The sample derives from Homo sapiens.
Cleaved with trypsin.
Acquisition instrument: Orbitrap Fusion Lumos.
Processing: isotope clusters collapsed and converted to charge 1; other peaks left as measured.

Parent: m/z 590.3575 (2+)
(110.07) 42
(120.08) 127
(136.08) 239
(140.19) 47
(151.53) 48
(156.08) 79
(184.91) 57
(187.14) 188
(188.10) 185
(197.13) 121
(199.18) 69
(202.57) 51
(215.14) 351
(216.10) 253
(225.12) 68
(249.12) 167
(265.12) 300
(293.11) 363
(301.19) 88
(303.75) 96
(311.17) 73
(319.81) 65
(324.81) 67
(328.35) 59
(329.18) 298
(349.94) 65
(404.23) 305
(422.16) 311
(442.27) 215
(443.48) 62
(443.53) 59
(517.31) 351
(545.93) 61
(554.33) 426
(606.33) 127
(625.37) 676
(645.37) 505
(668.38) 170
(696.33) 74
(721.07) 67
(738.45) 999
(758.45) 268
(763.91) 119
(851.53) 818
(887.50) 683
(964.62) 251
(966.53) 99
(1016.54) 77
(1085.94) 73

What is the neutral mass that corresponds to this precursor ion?
In daltons, 1178.700, from (m/z − 1.00728) × 2.

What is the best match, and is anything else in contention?
NTLLIAGLQAR(+10) (prob. 99%)

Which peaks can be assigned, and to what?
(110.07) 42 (?)
(120.08) 127 (?)
(136.08) 239 (?)
(140.19) 47 (?)
(151.53) 48 (?)
(156.08) 79 (?)
(184.91) 57 (?)
(187.14) 188 (internal TL-CO)
(188.10) 185 (a2+)
(197.13) 121 (internal TL-H2O)
(199.18) 69 (?)
(202.57) 51 (?)
(215.14) 351 (internal TL)
(216.10) 253 (b2+)
(225.12) 68 (?)
(249.12) 167 (?)
(265.12) 300 (?)
(293.11) 363 (?)
(301.19) 88 (a3+)
(303.75) 96 (?)
(311.17) 73 (b3-H2O+)
(319.81) 65 (?)
(324.81) 67 (?)
(328.35) 59 (?)
(329.18) 298 (b3+)
(349.94) 65 (?)
(404.23) 305 (?)
(422.16) 311 (?)
(442.27) 215 (b4+)
(443.48) 62 (?)
(443.53) 59 (?)
(517.31) 351 (?)
(545.93) 61 (?)
(554.33) 426 (y5+)
(606.33) 127 (?)
(625.37) 676 (y6+)
(645.37) 505 (?)
(668.38) 170 (?)
(696.33) 74 (?)
(721.07) 67 (?)
(738.45) 999 (y7+)
(758.45) 268 (?)
(763.91) 119 (?)
(851.53) 818 (y8+)
(887.50) 683 (?)
(964.62) 251 (y9+)
(966.53) 99 (?)
(1016.54) 77 (?)
(1085.94) 73 (?)

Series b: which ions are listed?
b2, b3 and b4.